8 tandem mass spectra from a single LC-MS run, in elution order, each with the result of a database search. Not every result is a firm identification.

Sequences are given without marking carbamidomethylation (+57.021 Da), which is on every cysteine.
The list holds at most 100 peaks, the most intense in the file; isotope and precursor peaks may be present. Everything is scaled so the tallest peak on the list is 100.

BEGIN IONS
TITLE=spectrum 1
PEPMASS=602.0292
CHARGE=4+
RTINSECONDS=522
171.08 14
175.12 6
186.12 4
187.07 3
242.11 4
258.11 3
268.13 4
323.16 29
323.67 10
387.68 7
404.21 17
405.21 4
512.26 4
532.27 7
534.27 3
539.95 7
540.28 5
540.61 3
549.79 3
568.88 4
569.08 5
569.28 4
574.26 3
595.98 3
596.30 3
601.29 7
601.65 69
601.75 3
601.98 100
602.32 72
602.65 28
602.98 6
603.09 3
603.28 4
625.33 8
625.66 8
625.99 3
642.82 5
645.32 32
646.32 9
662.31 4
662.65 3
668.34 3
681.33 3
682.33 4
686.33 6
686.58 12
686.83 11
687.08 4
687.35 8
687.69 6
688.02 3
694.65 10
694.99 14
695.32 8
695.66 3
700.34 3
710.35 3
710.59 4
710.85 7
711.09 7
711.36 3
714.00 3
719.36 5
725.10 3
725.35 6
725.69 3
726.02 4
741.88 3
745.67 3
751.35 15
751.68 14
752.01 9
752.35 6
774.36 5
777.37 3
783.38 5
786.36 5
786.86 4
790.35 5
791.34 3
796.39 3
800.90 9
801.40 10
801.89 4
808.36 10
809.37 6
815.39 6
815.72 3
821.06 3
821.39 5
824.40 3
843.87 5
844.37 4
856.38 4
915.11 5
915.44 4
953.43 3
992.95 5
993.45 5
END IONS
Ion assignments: y4 (404.21), y6 (532.27), y7 (645.32), y7^2+ (323.16), y8 (774.36), y8^2+ (387.68), y15^2+ (686.33), y19^2+ (856.38), y26^3+ (783.38), b3 (242.11), b9 (751.35), b10 (808.36), b10-H2O (790.35), b10-NH3 (791.34), b23-NH3^2+ (992.95), P[Oxidation]GS internal (258.11), P[Oxidation]GP internal (268.13), y7^2+ 13C (323.67), y4 13C (405.21), y7 13C (646.32), b9 13C (752.35), b10 13C (809.37), b23-NH3^2+ 13C (993.45)
Candidates: {"GPSGPQGP[Oxidation]GGP[Oxidation]P[Oxidation]GPKGNSGEP[Oxidation]GAP[Oxidation]GSK": "25%", "GPSGPQGP[Oxidation]GGPP[Oxidation]GP[Oxidation]KGNSGEP[Oxidation]GAP[Oxidation]GSK": "10%", "other": "65%"}
Same sequence; the site is what is uncertain.

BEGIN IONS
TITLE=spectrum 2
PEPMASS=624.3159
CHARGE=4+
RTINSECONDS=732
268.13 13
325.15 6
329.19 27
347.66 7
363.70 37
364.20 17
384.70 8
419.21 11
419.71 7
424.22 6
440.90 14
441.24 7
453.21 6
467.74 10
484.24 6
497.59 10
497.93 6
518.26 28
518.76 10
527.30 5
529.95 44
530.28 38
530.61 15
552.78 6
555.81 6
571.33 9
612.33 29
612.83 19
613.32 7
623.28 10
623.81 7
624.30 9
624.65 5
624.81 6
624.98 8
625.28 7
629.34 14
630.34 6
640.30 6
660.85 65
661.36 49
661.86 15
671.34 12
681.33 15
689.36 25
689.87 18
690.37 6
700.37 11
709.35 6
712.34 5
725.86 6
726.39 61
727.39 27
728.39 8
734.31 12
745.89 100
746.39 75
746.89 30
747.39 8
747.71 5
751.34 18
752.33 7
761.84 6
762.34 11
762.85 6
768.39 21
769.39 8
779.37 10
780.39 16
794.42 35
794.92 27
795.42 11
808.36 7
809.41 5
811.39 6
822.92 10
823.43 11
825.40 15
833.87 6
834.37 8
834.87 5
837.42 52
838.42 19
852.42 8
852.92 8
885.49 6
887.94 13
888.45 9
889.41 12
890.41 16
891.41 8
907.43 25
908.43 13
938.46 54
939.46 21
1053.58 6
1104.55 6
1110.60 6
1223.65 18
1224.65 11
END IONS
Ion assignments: y3 (329.19), y6 (571.33), y7 (700.37), y9 (885.49), y11 (1053.58), y11^2+ (527.30), y12 (1110.60), y12^2+ (555.81), y13 (1223.65), y13^2+ (612.33), y14^2+ (660.85), y14^3+ (440.90), y15^2+ (689.36), y16^2+ (745.89), y16^3+ (497.59), y17^2+ (794.42), y17^3+ (529.95), y18^2+ (822.92), b5 (424.22), b9 (779.37), b11 (907.43), b9-NH3 (762.34), b11-H2O (889.41), b11-NH3 (890.41), GPP[Oxidation] internal (268.13), GPP[Oxidation]G internal (325.15), y14^3+ 13C (441.24), y16^3+ 13C (497.93), y17^3+ 13C (530.28), y17^3+ 13C2 (530.61), y13^2+ 13C (612.83), y13^2+ 13C2 (613.32), y14^2+ 13C (661.36), y14^2+ 13C2 (661.86), y15^2+ 13C (689.87), y15^2+ 13C2 (690.37), y16^2+ 13C (746.39), y16^2+ 13C2 (746.89), y16^2+ 13C3 (747.39), y17^2+ 13C (794.92), y17^2+ 13C2 (795.42), y18^2+ 13C (823.43), b11-NH3 13C (891.41), b11 13C (908.43), y13 13C (1224.65)
Candidates: {"VGPP[Oxidation]GPSGNAGPP[Oxidation]GPP[Oxidation]GPAGKEGGKGPR": "70%", "other": "30%"}

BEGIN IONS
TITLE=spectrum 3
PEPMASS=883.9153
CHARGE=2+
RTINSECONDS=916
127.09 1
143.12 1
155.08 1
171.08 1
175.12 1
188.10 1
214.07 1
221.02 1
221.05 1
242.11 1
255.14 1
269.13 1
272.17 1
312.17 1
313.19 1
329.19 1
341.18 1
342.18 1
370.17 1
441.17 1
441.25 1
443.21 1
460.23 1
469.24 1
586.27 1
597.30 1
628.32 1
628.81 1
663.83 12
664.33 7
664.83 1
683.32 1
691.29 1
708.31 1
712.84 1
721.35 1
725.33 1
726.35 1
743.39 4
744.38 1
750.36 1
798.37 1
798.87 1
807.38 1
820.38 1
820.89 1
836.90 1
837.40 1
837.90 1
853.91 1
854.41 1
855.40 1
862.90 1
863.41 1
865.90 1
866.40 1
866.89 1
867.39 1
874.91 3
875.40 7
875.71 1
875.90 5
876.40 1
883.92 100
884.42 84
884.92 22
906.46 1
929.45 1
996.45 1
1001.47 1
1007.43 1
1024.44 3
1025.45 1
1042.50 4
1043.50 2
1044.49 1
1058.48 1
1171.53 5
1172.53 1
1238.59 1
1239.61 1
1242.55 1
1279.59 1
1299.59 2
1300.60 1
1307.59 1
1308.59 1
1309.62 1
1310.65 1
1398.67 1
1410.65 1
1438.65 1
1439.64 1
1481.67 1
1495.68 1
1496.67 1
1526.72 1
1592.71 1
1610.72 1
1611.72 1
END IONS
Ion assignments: y1 (175.12), y2 (272.17), y3 (329.19), y4 (460.23), y7 (743.39), y9 (929.45), y10 (1042.50), y12^2+ (628.32), y13^2+ (663.83), y14^2+ (721.35), b2 (155.08), b3 (269.13), b5 (441.17), b8 (725.33), b11 (1024.44), b14 (1307.59), b15 (1438.65), b16 (1495.68), b17 (1592.71), y2-NH3 (255.14), y3-NH3 (312.17), y4-NH3 (443.21), y8-H2O (854.41), y12-NH3 (1238.59), y13-NH3 (1309.62), y14-NH3^2+ (712.84), y15-NH3 (1481.67), y16-NH3^2+ (798.37), b8-NH3 (708.31), b9-H2O (820.38), b11-NH3 (1007.43), a2 (127.09), a11 (996.45), precursor-H2O^2+ (874.91), precursor-NH3^2+ (875.40), precursor^2+ (883.92), P[Oxidation]G internal (171.08), y12^2+ 13C (628.81), y13^2+ 13C (664.33), y13^2+ 13C2 (664.83), y7 13C (744.38), y16-NH3^2+ 13C (798.87), precursor-NH3^2+ 13C (875.90), precursor-NH3^2+ 13C2 (876.40), precursor^2+ 13C (884.42), precursor^2+ 13C2 (884.92), b11 13C (1025.45), y10 13C (1043.50), b14 13C (1308.59)
Candidates: {"GPNGDAGRP[Oxidation]GEP[Oxidation]GLMGPR": "75%", "other": "25%"}

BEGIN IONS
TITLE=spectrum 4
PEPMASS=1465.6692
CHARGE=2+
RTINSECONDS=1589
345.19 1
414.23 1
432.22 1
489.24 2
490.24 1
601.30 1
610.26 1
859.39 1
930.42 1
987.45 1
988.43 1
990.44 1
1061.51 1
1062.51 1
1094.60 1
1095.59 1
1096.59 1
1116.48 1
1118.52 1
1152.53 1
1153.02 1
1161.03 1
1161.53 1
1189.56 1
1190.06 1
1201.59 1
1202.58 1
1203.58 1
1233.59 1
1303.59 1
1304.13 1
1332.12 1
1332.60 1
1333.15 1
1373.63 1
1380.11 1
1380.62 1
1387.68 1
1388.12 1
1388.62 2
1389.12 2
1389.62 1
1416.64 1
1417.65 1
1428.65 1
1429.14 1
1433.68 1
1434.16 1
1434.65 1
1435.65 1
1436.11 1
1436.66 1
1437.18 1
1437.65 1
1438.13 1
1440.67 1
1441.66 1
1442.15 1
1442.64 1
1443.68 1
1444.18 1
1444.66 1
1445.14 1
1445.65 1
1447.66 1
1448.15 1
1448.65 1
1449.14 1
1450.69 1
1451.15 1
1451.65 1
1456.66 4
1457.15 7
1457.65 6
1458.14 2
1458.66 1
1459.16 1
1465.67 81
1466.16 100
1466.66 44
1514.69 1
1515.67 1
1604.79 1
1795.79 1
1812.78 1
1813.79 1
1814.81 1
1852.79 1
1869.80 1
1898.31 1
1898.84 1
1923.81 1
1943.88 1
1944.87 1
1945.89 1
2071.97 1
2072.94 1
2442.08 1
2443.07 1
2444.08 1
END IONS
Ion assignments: y3 (345.19), y4 (432.22), y5 (489.24), y9 (859.39), y10 (930.42), y11 (987.45), y12 (1116.48), y15 (1416.64), y19 (1812.78), y20 (1869.80), y25^2+ (1161.03), y26^2+ (1189.56), y28^2+ (1303.59), y29^2+ (1332.12), y30^2+ (1388.62), y31^2+ (1437.18), b7 (610.26), b12 (1061.51), b13 (1118.52), b17 (1514.69), b21 (1943.88), b23 (2071.97), b27 (2442.08), y19-NH3 (1795.79), y20-NH3 (1852.79), y21-NH3 (1923.81), y25-NH3^2+ (1152.53), y30-NH3^2+ (1380.11), y31-NH3^2+ (1428.65), precursor-H2O^2+ (1456.66), precursor^2+ (1465.67), y5 13C (490.24), b12 13C (1062.51), y25-NH3^2+ 13C (1153.02), y25^2+ 13C (1161.53), y26^2+ 13C (1190.06), y30-NH3^2+ 13C (1380.62), y30^2+ 13C (1389.12), y30^2+ 13C2 (1389.62), y15 13C (1417.65), y31-NH3^2+ 13C (1429.14), precursor-H2O^2+ 13C (1457.15), precursor-H2O^2+ 13C2 (1457.65), precursor-H2O^2+ 13C3 (1458.14), precursor^2+ 13C (1466.16), precursor^2+ 13C2 (1466.66), y19 13C (1813.79), b21 13C (1944.87), b21 13C2 (1945.89), b27 13C (2443.07), b27 13C2 (2444.08)
Candidates: {"GPP[Oxidation]GPMGPP[Oxidation]GLAGP[Oxidation]PGESGREGAP[Oxidation]GAEGSP[Oxidation]GR": "60%", "GP[Oxidation]PGPMGPP[Oxidation]GLAGPP[Oxidation]GESGREGAP[Oxidation]GAEGSP[Oxidation]GR": "10%", "other": "30%"}
Same sequence; the site is what is uncertain.

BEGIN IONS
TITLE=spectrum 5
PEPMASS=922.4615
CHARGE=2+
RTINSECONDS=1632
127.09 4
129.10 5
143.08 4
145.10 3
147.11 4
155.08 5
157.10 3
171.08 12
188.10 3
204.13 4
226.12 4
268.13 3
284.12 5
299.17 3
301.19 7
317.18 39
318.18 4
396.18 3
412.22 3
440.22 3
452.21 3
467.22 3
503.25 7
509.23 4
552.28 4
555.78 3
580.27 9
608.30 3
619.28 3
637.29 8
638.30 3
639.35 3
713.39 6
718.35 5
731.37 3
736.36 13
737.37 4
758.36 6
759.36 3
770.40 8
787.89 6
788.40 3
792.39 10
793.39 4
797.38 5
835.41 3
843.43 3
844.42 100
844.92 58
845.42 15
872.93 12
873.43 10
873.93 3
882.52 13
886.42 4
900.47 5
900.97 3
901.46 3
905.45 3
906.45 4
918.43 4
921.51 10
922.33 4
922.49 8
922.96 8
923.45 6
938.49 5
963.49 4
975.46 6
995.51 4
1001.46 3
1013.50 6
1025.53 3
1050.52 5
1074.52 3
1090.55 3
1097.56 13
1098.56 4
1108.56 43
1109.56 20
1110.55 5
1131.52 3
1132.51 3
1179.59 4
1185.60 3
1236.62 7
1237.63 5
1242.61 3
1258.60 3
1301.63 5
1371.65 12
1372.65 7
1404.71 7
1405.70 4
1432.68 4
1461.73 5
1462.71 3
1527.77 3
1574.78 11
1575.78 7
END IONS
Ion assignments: y1 (147.11), y2 (204.13), y3 (317.18), y5 (503.25), y7 (713.39), y8 (770.40), y10 (938.49), y11 (995.51), y12 (1108.56), y14 (1236.62), y16 (1404.71), y17 (1461.73), y17^2+ (731.37), y18 (1574.78), y18^2+ (787.89), y19^2+ (844.42), y20^2+ (872.93), b2 (157.10), b5 (440.22), b7 (608.30), b9 (736.36), b13 (1074.52), y3-H2O (299.17), y12-H2O (1090.55), y19-H2O^2+ (835.41), b9-H2O (718.35), a2 (129.10), GP-CO internal (127.09), GP[Oxidation]-CO internal (143.08), GP internal (155.08), GP[Oxidation] internal (171.08), GPA internal (226.12), P[Oxidation]GP internal (268.13), GP[Oxidation]P[Oxidation] internal (284.12), P[Oxidation]P[Oxidation]GPA internal (452.21), P[Oxidation]GPAGA internal (467.22), P[Oxidation]P[Oxidation]GPAG internal (509.23), y3 13C (318.18), b9 13C (737.37), y18^2+ 13C (788.40), y19^2+ 13C (844.92), y19^2+ 13C2 (845.42), y20^2+ 13C (873.43), y20^2+ 13C2 (873.93), y12 13C (1109.56), y14 13C (1237.63), y16 13C (1405.70), y18 13C (1575.78)
Candidates: {"VGP[Oxidation]P[Oxidation]GPAGAP[Oxidation]GPAGPLGEP[Oxidation]GK": "75%", "other": "25%"}

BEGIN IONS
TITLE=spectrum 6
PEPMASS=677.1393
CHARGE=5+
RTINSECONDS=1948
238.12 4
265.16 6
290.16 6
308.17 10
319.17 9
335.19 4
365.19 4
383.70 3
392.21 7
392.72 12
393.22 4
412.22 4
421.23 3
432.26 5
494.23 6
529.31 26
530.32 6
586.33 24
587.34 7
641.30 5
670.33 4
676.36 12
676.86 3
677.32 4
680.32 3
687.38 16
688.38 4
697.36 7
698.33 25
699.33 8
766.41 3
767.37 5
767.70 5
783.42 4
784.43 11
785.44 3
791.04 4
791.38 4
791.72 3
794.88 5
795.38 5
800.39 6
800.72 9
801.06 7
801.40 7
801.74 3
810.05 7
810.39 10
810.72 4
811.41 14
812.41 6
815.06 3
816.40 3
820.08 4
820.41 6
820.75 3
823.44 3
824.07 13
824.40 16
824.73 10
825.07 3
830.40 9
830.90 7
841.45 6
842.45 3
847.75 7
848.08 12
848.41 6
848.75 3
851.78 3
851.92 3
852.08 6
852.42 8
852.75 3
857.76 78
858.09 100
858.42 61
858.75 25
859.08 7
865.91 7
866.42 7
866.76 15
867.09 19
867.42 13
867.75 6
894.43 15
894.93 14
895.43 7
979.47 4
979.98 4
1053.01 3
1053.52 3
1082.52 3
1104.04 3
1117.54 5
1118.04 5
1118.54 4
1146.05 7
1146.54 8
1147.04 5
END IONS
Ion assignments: y3 (319.17), y4 (432.26), y5 (529.31), y5^2+ (265.16), y6 (586.33), y7 (687.38), y8 (784.43), y8^2+ (392.72), y9 (841.45), y9^2+ (421.23), y27^3+ (820.08), y28^3+ (857.76), b3 (308.17), b4 (365.19), b5 (494.23), b6 (641.30), b7 (698.33), b8 (811.41), b25^3+ (800.39), b26^3+ (824.07), b27^3+ (847.75), b28^3+ (866.76), y7-H2O^2+ (335.19), y8-H2O (766.41), y9-H2O (823.44), y9-H2O^2+ (412.22), b3-H2O (290.16), b7-H2O (680.32), a7 (670.33), a8 (783.42), y8^2+ 13C (393.22), y5 13C (530.32), y6 13C (587.34), y7 13C (688.38), b7 13C (699.33), y8 13C (785.44), b25^3+ 13C (800.72), b25^3+ 13C2 (801.06), b25^3+ 13C3 (801.40), b8 13C (812.41), y27^3+ 13C (820.41), y27^3+ 13C2 (820.75), b26^3+ 13C (824.40), b26^3+ 13C2 (824.73), b26^3+ 13C3 (825.07), y9 13C (842.45), b27^3+ 13C (848.08), b27^3+ 13C2 (848.41), b27^3+ 13C3 (848.75), y28^3+ 13C (858.09), y28^3+ 13C2 (858.42), y28^3+ 13C3 (858.75), b28^3+ 13C (867.09), b28^3+ 13C2 (867.42), b28^3+ 13C3 (867.75)
Candidates: {"GLHGEFGLP[Oxidation]GPAGPRGERGPP[Oxidation]GESGAAGPTGPIGSR": "30%", "other": "70%"}

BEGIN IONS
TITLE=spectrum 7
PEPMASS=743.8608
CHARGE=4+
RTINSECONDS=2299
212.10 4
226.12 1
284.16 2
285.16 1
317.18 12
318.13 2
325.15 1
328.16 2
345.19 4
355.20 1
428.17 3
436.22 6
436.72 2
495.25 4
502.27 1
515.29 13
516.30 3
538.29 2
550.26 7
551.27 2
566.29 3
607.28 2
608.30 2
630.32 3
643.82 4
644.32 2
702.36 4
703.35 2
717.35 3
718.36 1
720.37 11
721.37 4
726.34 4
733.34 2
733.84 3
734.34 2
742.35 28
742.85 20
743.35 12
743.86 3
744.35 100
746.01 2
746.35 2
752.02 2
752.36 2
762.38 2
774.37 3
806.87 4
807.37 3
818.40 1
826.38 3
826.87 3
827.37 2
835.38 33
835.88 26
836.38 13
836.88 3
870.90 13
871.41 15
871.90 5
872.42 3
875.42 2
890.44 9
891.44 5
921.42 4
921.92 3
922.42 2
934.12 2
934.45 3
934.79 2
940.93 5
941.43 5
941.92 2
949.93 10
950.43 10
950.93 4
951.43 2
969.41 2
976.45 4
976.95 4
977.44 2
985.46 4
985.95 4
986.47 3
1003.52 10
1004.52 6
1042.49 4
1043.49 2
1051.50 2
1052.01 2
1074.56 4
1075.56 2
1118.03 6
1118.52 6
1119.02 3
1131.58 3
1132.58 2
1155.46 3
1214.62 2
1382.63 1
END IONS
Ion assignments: y3 (345.19), y5 (515.29), y6 (630.32), y7 (717.35), y8 (774.37), y9^2+ (436.22), y11 (1042.49), y16^2+ (806.87), y17^2+ (835.38), y18^2+ (870.90), y19^2+ (921.42), y20^2+ (949.93), b4 (325.15), b6 (550.26), b7 (607.28), b8 (720.37), b10 (890.44), b11 (1003.52), b12 (1074.56), b13 (1131.58), b23^2+ (1051.50), y3-NH3 (328.16), y15-H2O^2+ (733.34), y17-H2O^2+ (826.38), y20-H2O^2+ (940.93), y21-H2O^2+ (976.45), y24-H2O^2+ (1118.03), b8-H2O (702.36), b8-NH3 (703.35), b10-H2O (872.42), b14-H2O (1214.62), precursor^4+ (743.86), NP internal (212.10), PQ internal (226.12), GLP[Oxidation] internal (284.16), P[Oxidation]GLA internal (355.20), P[Oxidation]GPQGL internal (566.29), y9^2+ 13C (436.72), y5 13C (516.30), b6 13C (551.27), y7 13C (718.36), b8 13C (721.37), y15-H2O^2+ 13C (733.84), y15-H2O^2+ 13C2 (734.34), y16^2+ 13C (807.37), y17^2+ 13C (835.88), y17^2+ 13C2 (836.38), y17^2+ 13C3 (836.88), y18^2+ 13C (871.41), y18^2+ 13C2 (871.90), b10 13C (891.44), y19^2+ 13C (921.92), y19^2+ 13C2 (922.42), y20^2+ 13C (950.43), y20^2+ 13C2 (950.93), y20^2+ 13C3 (951.43), y21-H2O^2+ 13C (976.95), y21-H2O^2+ 13C2 (977.44), b11 13C (1004.52), y11 13C (1043.49), b23^2+ 13C (1052.01), b12 13C (1075.56), y24-H2O^2+ 13C (1118.52), y24-H2O^2+ 13C2 (1119.02), b13 13C (1132.58)
Candidates: {"GPP[Oxidation]GPQGLP[Oxidation]GLAGTAGEP[Oxidation]GRDGNPGSDGLP[Oxidation]GR": "70%", "other": "30%"}

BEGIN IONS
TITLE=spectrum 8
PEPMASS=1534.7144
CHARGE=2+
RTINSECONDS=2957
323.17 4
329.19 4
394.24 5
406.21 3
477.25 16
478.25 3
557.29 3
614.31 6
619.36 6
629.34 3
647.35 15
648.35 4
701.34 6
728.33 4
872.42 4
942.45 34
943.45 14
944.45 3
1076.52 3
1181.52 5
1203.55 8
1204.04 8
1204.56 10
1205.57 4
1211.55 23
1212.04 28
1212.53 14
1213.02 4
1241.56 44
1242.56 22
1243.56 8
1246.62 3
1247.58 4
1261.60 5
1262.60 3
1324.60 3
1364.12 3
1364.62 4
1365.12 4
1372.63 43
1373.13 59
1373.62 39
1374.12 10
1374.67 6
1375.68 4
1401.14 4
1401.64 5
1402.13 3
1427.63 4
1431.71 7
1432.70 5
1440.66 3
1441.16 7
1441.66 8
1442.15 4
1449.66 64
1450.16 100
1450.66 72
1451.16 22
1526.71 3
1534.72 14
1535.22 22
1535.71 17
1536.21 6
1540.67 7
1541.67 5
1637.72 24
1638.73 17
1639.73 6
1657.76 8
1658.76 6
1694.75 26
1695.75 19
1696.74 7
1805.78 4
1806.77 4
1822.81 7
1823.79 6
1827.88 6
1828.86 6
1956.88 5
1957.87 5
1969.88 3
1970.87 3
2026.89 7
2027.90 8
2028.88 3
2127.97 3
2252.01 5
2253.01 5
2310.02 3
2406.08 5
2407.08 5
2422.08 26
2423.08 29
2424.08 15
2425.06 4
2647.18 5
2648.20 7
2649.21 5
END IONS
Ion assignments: y3 (329.19), y5 (557.29), y6 (614.31), y7 (701.34), y10 (942.45), y13 (1241.56), y15 (1427.63), y16 (1540.67), y17 (1637.72), y18 (1694.75), y19 (1822.81), y20 (1969.88), y21 (2026.89), y23 (2252.01), y25 (2422.08), y25^2+ (1211.55), y28 (2647.18), y29^2+ (1372.63), y30^2+ (1401.14), y31^2+ (1449.66), b8 (647.35), b14 (1246.62), b15 (1374.67), b16 (1431.71), b20 (1827.88), y19-NH3 (1805.78), y29-NH3^2+ (1364.12), y31-H2O^2+ (1440.66), y31-NH3^2+ (1441.16), b8-H2O (629.34), a8 (619.36), precursor^2+ (1534.72), PPGA internal (323.17), PGPPG internal (406.21), PGPPGA internal (477.25), PGPPGA internal 13C (478.25), b8 13C (648.35), y10 13C (943.45), y10 13C2 (944.45), y25^2+ 13C (1212.04), y25^2+ 13C2 (1212.53), y13 13C (1242.56), y13 13C2 (1243.56), y29-NH3^2+ 13C (1364.62), y29-NH3^2+ 13C2 (1365.12), y29^2+ 13C (1373.13), y29^2+ 13C2 (1373.62), y29^2+ 13C3 (1374.12), b15 13C (1375.68), y30^2+ 13C (1401.64), y30^2+ 13C2 (1402.13), b16 13C (1432.70), y31-NH3^2+ 13C (1441.66), y31-NH3^2+ 13C2 (1442.15), y31^2+ 13C (1450.16), y31^2+ 13C2 (1450.66), y31^2+ 13C3 (1451.16), precursor^2+ 13C (1535.22), precursor^2+ 13C2 (1535.71), precursor^2+ 13C3 (1536.21), y16 13C (1541.67), y17 13C (1638.73), y17 13C2 (1639.73), y18 13C (1695.75), y18 13C2 (1696.74), y19-NH3 13C (1806.77), y20 13C (1970.87), y21 13C (2027.90), y21 13C2 (2028.88), y23 13C (2253.01), y25 13C (2423.08), y25 13C2 (2424.08), y25 13C3 (2425.06), y28 13C (2648.20), y28 13C2 (2649.21)
Candidates: {"GLPGPPGAP[Oxidation]GPQGFQGPP[Oxidation]GEP[Oxidation]GEP[Oxidation]GASGPMGPR": "75%", "other": "25%"}

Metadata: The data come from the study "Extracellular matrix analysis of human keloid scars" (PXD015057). The sample material stems from Homo sapiens. The enzyme used for digestion was trypsin. Instrument: Q Exactive.